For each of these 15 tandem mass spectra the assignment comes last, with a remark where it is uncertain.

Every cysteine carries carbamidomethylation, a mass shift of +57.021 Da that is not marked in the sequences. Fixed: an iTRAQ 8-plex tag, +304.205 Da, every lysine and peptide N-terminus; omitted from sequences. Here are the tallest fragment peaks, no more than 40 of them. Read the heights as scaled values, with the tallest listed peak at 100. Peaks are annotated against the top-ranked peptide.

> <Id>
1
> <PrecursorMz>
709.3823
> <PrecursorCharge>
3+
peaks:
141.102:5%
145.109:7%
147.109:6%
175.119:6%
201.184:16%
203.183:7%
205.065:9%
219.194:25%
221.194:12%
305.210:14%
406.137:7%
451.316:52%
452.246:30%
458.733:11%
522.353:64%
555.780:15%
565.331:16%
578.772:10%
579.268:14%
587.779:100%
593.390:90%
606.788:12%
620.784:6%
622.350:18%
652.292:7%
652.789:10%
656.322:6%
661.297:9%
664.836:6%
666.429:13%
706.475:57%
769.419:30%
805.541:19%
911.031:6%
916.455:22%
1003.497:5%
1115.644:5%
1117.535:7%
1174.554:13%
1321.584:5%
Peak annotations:
451.316  y1 +K
522.353  y2 +A
593.390  y3 +A
706.475  y4 +L
805.541  y5 +V
916.455  b5
1117.535  b7 +SN
1174.554  b8 +G
1321.584  b9 +M[Oxidation]
205.065  int(GM[Oxidation])
406.137  int(SNGM[Oxidation])
305.210  tag ion
Top hit: M[Dioxidation]LGFMSNGM[Oxidation]VLAAK
Probability: 0.60
Alternatives: MLGFM[Dioxidation]SNGM[Oxidation]VLAAK, probability 0.30
Measured neutral mass: 2125.125 Da

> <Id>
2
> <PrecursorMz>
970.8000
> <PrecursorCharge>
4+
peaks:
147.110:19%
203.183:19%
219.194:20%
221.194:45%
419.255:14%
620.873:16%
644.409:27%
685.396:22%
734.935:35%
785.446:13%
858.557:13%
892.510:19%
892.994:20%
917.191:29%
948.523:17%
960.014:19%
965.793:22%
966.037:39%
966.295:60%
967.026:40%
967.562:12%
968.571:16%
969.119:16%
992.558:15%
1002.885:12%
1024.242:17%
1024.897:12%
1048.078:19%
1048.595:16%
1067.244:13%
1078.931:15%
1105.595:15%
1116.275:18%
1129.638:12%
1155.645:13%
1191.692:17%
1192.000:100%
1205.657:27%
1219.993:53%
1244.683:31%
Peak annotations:
644.409  y6
1129.638  y10
1048.078  y16(2+)
1105.595  y17(2+) +D
1205.657  y19(2+) +TV
1024.242  y22(3+) +KEV
1067.244  y23(3+) +E
1116.275  y24(3+) +F
419.255  b1 +N
620.873  b5(2+)
685.396  b6(2+) +E
734.935  b7(2+) +V
785.446  b8(2+) +T
892.510  b10(2+) +VD
992.558  b12(2+) +SI
917.191  b16(3+)
1002.885  b18(3+) +EQ
1078.931  b20(3+) +ID
965.793  precursor-18(4+)
966.037  precursor-17(4+)
966.295  precursor-17(4+) M+1
Top hit: NLFEKEVTVDSIFAKDEQIDVLGVTR via the M+2 peak
Probability: 0.99
Alternatives: none found
Chemical formula: C153[13C]21H285N42[15N]3O53; Explained intensity: 48%; Measured neutral mass: 3879.171 Da (M+2 peak)

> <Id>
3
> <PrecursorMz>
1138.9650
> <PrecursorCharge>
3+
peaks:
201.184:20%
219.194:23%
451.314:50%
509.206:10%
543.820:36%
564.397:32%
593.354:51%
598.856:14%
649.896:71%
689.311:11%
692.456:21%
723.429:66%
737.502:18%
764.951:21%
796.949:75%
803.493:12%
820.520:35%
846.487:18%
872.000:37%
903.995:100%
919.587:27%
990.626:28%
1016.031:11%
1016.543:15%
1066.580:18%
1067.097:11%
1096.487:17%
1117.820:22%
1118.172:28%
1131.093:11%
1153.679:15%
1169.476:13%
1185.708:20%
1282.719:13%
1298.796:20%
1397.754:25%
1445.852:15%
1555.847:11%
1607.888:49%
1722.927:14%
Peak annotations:
451.314  y1 +K
564.397  y2 +L
692.456  y3 +Q
820.520  y4 +Q
919.587  y5 +V
990.626  y6 +A
1153.679  y7 +Y
1282.719  y8 +E
1397.754  y9 +D
1607.888  y11 +PI
1722.927  y12 +D
737.502  b1 +K
543.820  b4(2+) +GYE
1185.708  b5 +V
593.354  b5(2+)
1298.796  b6 +L
649.896  b6(2+)
1445.852  b7 +F
723.429  b7(2+)
796.949  b8(2+) +M[Oxidation]
846.487  b9(2+) +V
903.995  b10(2+) +D
1066.580  b13(2+) +PID
1131.093  b14(2+) +E
803.493  y4-17
509.206  int(FM[Oxidation]VD)
689.311  int(PIDEYA)
Top hit: KGYEVLFM[Oxidation]VDPIDEYAVQQLK via the M+1 peak
Probability: 0.99
Alternatives: none found
Chemical formula: C136[13C]21H249N34[15N]3O44S; Explained intensity: 78%; Measured neutral mass: 3413.873 Da (M+1 peak)

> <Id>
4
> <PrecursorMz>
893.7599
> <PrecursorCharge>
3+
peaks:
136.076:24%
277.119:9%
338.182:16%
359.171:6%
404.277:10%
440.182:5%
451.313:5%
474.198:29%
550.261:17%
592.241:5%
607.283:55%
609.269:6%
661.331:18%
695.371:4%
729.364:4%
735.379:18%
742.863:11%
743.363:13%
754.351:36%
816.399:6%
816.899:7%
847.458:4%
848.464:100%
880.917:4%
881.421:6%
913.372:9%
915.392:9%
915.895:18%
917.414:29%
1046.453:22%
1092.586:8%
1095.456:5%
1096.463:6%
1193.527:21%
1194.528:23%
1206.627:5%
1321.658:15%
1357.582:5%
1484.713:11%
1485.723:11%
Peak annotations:
338.182  y2 +YR
550.261  y4 +PD
607.283  y5 +G
754.351  y6 +F
917.414  y7 +Y
1046.453  y8 +E
1193.527  y9 +F
915.392  y14(2+)
404.277  b1 +V
735.379  b4 +SDE
848.464  b5 +L
1092.586  b7 +PF
1206.627  b8 +N
1321.658  b9 +D
1484.713  b10 +Y
277.119  int(FE)
359.171  int(PFN)
440.182  int(YFE)
474.198  int(PFND)
136.076  imm Y
915.895  y14(2+) M+1
1194.528  y9 M+1
1485.723  b10 M+1
Top hit: VSDELPFNDYFEYFGPDYR via the M+2 peak
Probability: 0.99
Alternatives: none found
Chemical formula: C119[13C]7H169N26[15N]O38; Explained intensity: 81%; Measured neutral mass: 2678.258 Da (M+2 peak)

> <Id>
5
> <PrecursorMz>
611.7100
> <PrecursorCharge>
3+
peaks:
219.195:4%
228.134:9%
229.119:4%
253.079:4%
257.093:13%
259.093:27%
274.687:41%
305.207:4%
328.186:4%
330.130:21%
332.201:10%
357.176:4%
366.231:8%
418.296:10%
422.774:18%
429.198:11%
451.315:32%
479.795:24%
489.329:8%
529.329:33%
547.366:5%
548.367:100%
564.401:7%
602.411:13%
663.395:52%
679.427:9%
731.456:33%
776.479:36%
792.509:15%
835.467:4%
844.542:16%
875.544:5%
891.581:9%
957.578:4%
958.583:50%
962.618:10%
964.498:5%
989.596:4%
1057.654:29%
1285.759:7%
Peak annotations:
451.315  y1 +K
548.367  y2 +P
274.687  y2(2+)
663.395  y3 +D
332.201  y3(2+)
776.479  y4 +I
875.544  y5 +V
989.596  y6 +N
418.296  b1 +L
489.329  b2 +A
602.411  b3 +L
731.456  b4 +Q[Deamidated]
844.542  b5 +L
958.583  b6 +N
1057.654  b7 +V
1285.759  b9 +ID
228.134  int(LN)
229.119  int(ID)
328.186  int(VID)
357.176  int(Q[Deamidated]LN)
Top hit: LALQ[Deamidated]LNVIDPK
Probability: 0.99
Alternatives: none found
Chemical formula: C70[13C]14H145N19[15N]2O23; Explained intensity: 66%; Measured neutral mass: 1832.108 Da

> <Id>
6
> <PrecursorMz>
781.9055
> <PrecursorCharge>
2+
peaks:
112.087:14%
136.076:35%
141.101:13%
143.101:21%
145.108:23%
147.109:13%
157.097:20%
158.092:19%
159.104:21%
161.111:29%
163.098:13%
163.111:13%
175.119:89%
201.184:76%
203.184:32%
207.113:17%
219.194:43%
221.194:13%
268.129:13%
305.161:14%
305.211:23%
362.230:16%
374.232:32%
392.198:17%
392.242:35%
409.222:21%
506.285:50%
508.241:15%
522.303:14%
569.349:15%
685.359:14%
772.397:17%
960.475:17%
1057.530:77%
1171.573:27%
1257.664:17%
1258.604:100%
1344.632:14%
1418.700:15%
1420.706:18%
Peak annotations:
175.119  y1 +R
409.222  y3 +SF
522.303  y4 +I
685.359  y5 +Y
772.397  y6 +S
960.475  y8 +ST
1057.530  y9 +P
1171.573  y10 +N
392.242  b1 +S
506.285  b2 +N
158.092  y1-17
305.161  y2-17
392.198  y3-17
112.087  imm R-17
136.076  imm Y
305.211  tag ion
Top hit: SNPSTSYISFR
Probability: 0.99
Alternatives: none found
Chemical formula: C62[13C]7H107N18[15N]O22; Explained intensity: 44%; Measured neutral mass: 1561.796 Da; Cleavage: one end was not made by the enzyme

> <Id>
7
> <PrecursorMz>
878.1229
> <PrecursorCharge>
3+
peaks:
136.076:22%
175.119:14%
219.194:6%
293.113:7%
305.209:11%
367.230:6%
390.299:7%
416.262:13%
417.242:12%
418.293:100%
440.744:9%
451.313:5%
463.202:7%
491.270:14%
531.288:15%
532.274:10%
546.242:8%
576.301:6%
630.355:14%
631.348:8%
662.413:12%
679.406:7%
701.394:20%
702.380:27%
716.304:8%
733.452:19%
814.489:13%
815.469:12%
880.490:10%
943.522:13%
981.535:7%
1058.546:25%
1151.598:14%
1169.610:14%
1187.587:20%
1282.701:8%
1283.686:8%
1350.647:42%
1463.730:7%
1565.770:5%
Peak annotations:
175.119  y1 +R
416.262  y3 +LQ
531.288  y4 +D
630.355  y5 +V
701.394  y6 +A
943.522  y8 +Q[Deamidated]L
1058.546  y9 +D
1187.587  y10 +E
1350.647  y11 +Y
1463.730  y12 +I
418.293  b1 +L
662.413  b3 +PF
733.452  b4 +A
880.490  b5 +M[Oxidation]
981.535  b6 +T
1169.610  b8 +ST
1282.701  b9 +I
1151.598  b8-18
390.299  a1
293.113  int(YE)
463.202  int(PFAM[Oxidation])
136.076  imm Y
Top hit: LPFAM[Oxidation]TSTIYEDQ[Deamidated]LAVDLQR
Probability: 0.90
Alternatives: LPFAM[Oxidation]TSTIYEDQLAVDLQ[Deamidated]R, probability 0.05
Chemical formula: C110[13C]7H186N27[15N]O38S; Explained intensity: 70%; Measured neutral mass: 2631.347 Da

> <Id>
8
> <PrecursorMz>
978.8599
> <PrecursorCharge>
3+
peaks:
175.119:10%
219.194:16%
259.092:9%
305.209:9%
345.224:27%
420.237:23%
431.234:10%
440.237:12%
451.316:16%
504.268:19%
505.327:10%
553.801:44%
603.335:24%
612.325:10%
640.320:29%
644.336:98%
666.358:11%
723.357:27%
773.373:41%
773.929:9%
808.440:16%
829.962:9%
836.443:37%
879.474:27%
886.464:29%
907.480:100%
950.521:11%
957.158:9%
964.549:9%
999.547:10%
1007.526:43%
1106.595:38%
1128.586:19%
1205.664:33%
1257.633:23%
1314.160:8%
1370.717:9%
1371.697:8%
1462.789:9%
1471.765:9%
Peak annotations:
175.119  y1 +R
345.224  y3 +GL
644.336  y6 +PSD
773.373  y7 +E
886.464  y8 +L
999.547  y9 +I
1128.586  y10 +E
1257.633  y11 +E
1370.717  y12 +L
1471.765  y13 +T
505.327  b2 +TV
808.440  b5 +SDT
879.474  b6 +A
1007.526  b7 +Q
1106.595  b8 +V
1205.664  b9 +V
1462.789  b12 +SGL
259.092  int(EE)
Top hit: TVSDTAQVVSGLTLEEILEPSDGLR via the M+1 peak
Probability: 0.99
Alternatives: none found
Chemical formula: C119[13C]7H213N32[15N]O46; Explained intensity: 50%; Measured neutral mass: 2933.558 Da (M+1 peak)

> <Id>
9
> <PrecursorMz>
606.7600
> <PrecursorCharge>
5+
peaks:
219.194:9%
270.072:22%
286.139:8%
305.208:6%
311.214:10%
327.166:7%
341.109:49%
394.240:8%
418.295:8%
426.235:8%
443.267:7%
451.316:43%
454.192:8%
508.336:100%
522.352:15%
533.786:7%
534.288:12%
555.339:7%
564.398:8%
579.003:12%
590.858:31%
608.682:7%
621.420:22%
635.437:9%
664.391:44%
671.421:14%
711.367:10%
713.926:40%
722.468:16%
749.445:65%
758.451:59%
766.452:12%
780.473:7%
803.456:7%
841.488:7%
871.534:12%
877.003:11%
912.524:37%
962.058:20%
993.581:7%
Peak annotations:
451.316  y1 +K
508.336  y2 +G
621.420  y3 +I
311.214  y3(2+)
722.468  y4 +T
993.581  y7 +GDV
766.452  y13(2+)
418.295  b1 +I
555.339  b5(2+)
590.858  b6(2+) +A
664.391  b7(2+) +F
713.926  b8(2+) +V
749.445  b9(2+) +A
841.488  b11(2+) +PS
877.003  b12(2+) +A
912.524  b13(2+) +A
962.058  b14(2+) +V
286.139  int(IGD)
327.166  int(APSA)
426.235  int(PSAAV)
Top hit: ISDKGAFVAPSAAVIGDVTIGK via the M+1 peak
Probability: 0.99
Alternatives: none found
Chemical formula: C116[13C]21H230N33[15N]3O39; Explained intensity: 64%; Measured neutral mass: 3028.764 Da (M+1 peak)

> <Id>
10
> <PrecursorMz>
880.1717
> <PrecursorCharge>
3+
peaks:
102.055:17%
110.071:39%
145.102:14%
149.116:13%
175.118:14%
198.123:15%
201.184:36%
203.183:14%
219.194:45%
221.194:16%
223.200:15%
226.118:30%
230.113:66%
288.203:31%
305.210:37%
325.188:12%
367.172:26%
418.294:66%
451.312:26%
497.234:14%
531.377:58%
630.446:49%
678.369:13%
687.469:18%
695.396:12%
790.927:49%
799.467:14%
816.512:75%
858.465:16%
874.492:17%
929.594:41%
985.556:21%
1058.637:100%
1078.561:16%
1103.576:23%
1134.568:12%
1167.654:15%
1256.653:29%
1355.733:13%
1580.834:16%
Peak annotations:
230.113  y2 +PN
367.172  y3 +H
799.467  y4 +K
985.556  y5 +W
1256.653  y8 +GDV
1355.733  y9 +V
678.369  y9(2+)
1580.834  y11 +PQ
790.927  y11(2+)
418.294  b1 +L
531.377  b2 +L
630.446  b3 +V
687.469  b4 +G
816.512  b5 +E
929.594  b6 +I
1058.637  b7 +E
874.492  precursor-17(3+)
198.123  int(PQ-28)
226.118  int(PQ)
325.188  int(PQV)
497.234  int(PQVGD)
102.055  imm E
110.071  imm H
305.210  tag ion
Top hit: LLVGEIEPQVGDVWKHPN
Probability: 0.99
Alternatives: none found
Chemical formula: C107[13C]14H192N30[15N]2O33; Explained intensity: 72%; Measured neutral mass: 2637.493 Da; Cleavage: one end was not made by the enzyme

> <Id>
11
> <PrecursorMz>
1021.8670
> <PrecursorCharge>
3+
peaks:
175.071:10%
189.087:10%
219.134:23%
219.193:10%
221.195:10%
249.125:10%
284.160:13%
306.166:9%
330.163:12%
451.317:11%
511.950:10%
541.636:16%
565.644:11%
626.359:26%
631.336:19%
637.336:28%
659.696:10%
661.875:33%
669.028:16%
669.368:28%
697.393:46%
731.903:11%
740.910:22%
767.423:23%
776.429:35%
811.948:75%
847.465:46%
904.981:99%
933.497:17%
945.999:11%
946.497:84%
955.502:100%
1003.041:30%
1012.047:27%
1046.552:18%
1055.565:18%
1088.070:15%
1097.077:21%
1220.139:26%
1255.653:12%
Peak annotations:
219.134  y2 +SL
306.166  y3 +S
626.359  b6(2+)
661.875  b7(2+) +A
697.393  b8(2+) +A
740.910  b9(2+) +S
776.429  b10(2+) +A
811.948  b11(2+) +A
847.465  b12(2+) +A
904.981  b13(2+) +D
955.502  b14(2+) +T
1012.047  b15(2+) +I
1055.565  b16(2+) +S
1220.139  b19(2+) +TLD
731.903  b9-18(2+)
767.423  b10-18(2+)
946.497  b14-18(2+)
1003.041  b15-18(2+)
1046.552  b16-18(2+)
1097.077  b17-18(2+)
175.071  int(SS)
189.087  int(ST)
330.163  int(DTI)
Top hit: QKDQ[Deamidated]AAAASAAADTISTLDAFTSSL
Probability: 0.65
Alternatives: Q[Deamidated]KDQAAAASAAADTISTLDAFTSSL, probability 0.30
Measured neutral mass: 3062.579 Da

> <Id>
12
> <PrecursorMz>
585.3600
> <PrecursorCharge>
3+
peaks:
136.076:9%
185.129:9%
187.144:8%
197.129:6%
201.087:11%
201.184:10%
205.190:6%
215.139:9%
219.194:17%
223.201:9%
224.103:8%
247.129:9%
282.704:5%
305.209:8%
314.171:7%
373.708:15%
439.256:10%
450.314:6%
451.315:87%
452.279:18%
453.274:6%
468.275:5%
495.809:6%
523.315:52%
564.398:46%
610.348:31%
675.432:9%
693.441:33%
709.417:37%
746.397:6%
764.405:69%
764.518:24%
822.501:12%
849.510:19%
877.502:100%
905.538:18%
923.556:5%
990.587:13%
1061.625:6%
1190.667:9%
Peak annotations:
451.315  y1 +K
564.398  y2 +I
282.704  y2(2+)
693.441  y3 +E
452.279  b1 +F
523.315  b2 +A
877.502  b6
990.587  b7 +I
1061.625  b8 +A
1190.667  b9 +E
675.432  y3-18
849.510  a6
185.129  int(IA)
201.087  int(AE)
314.171  int(IAE)
305.209  tag ion
Top hit: FAPSGIIAEIK
Probability: 0.99
Alternatives: none found
Chemical formula: C68[13C]14H136N18[15N]2O21; Explained intensity: 56%; Measured neutral mass: 1753.058 Da; Cleavage: one end was not made by the enzyme

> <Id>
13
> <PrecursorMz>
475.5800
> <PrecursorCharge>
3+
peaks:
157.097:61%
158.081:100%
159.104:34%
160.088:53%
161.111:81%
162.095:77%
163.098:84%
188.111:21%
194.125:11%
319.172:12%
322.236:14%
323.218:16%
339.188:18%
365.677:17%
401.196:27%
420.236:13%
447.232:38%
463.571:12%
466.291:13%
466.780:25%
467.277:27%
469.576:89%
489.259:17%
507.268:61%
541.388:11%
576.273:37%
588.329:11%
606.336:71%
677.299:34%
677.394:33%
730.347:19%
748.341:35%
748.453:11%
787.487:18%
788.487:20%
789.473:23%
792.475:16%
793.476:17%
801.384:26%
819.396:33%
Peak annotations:
319.172  y3 +SGR
160.088  y3(2+)
447.232  y4 +Q
576.273  y5 +E
819.396  y8 +AAT
420.236  b1 +D
507.268  b2 +S
606.336  b3 +V
730.347  y7-18
365.677  y7-18(2+)
801.384  y8-18
401.196  y8-18(2+)
489.259  b2-18
588.329  b3-18
469.576  precursor-18(3+)
Top hit: DSVAATEQSGR
Probability: 0.99
Alternatives: none found
Chemical formula: C50[13C]7H97N18[15N]O23; Explained intensity: 39%; Measured neutral mass: 1423.718 Da; Cleavage: one end was not made by the enzyme

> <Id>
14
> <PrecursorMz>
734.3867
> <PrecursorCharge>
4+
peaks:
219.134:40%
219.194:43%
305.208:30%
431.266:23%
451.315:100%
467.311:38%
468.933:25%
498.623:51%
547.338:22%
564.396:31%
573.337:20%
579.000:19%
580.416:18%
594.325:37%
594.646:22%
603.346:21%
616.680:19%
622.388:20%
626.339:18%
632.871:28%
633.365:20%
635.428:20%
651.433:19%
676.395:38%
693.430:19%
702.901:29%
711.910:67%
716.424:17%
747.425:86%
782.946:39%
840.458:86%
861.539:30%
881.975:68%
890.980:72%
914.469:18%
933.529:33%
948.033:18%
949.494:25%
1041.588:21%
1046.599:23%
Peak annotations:
219.134  y2 +SL
632.871  b7(2+)
676.395  b8(2+) +S
711.910  b9(2+) +A
747.425  b10(2+) +A
782.946  b11(2+) +A
840.458  b12(2+) +D
890.980  b13(2+) +T
702.901  b9-18(2+)
881.975  b13-18(2+)
Top hit: KDQAAAASAAADTISTLDAFTSSL
Probability: 0.90
Alternatives: none found
Chemical formula: C112[13C]14H208N32[15N]2O45; Explained intensity: 40%; Measured neutral mass: 2933.518 Da; Cleavage: one end was not made by the enzyme

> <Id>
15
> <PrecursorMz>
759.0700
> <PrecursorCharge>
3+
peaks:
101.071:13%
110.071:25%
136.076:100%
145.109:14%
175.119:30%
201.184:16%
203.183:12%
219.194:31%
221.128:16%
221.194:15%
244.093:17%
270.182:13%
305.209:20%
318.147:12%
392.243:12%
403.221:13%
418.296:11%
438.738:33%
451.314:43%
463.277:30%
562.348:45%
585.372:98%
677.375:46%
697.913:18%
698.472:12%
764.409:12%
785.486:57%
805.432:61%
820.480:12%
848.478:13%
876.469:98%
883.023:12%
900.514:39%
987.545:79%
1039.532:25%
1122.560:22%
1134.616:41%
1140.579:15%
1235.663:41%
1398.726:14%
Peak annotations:
175.119  y1 +R
585.372  y5
785.486  y7 +SL
900.514  y8 +D
987.545  y9 +S
1134.616  y10 +F
1235.663  y11 +T
1398.726  y12 +Y
392.243  b1 +S
463.277  b2 +A
562.348  b3 +V
677.375  b4 +D
805.432  b5 +Q
876.469  b6 +A
1039.532  b7 +Y
1140.579  b8 +T
1122.560  b8-18
848.478  a6
244.093  int(DQ)
101.071  imm Q
136.076  imm Y
305.209  tag ion
Top hit: SAVDQAYTFSDSLPTVIR via the M+1 peak
Probability: 0.99
Alternatives: none found
Chemical formula: C94[13C]7H160N25[15N]O33; Explained intensity: 74%; Measured neutral mass: 2274.188 Da (M+1 peak)

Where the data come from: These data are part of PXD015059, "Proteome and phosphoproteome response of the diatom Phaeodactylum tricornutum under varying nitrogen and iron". The sample originates from Phaeodactylum tricornutum. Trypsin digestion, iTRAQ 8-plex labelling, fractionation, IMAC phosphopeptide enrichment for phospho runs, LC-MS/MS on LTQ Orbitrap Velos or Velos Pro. Protease for the digest: trypsin. Instrument used: LTQ Orbitrap Velos.